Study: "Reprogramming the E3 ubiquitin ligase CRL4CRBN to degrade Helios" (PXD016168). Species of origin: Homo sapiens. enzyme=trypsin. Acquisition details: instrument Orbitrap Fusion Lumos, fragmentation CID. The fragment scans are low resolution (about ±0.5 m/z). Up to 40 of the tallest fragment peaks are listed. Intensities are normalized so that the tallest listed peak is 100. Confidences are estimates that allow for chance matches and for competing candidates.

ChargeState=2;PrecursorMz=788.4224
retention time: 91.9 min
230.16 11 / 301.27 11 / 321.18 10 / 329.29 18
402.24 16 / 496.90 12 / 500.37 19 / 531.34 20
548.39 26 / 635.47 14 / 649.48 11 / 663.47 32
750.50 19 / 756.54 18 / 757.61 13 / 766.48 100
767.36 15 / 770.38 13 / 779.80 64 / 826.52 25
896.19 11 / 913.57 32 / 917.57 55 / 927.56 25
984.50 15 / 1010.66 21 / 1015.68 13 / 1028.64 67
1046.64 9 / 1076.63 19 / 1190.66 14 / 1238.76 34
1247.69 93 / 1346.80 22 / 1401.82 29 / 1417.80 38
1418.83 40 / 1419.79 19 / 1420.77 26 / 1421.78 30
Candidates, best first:
- [TMT6plex]-VGNYYTTPIYR (0.99)
Molecular formula: C71[13C]4H111N16[15N]O20
Theoretical neutral mass: 1574.8296 Da
Cleavages seen: 9 of 10
Protein match: Probable splicing factor YJU2B (YJU2B, P13994)
Protein positions: 76-86
Observed mass: 1574.830 Da
Stretches of unproven order: P8-I9
Peak identities: 1247.69 is y10; 1028.64 is b7; 779.80 is prec-18(2+); 1238.76 is b9; 663.47 is b4; 913.57 is y7; 1401.82 is b10; 548.39 is y4; 826.52 is b5; 927.56 is b6; 1010.66 is b7-18; 531.34 is y4-17; 500.37 is b3; 1076.63 is y8; 750.50 is y6; 329.29 is b1; 1190.66 is y9; 635.47 is a4; 301.27 is a1; 649.48 is y5; 321.18 is y2-17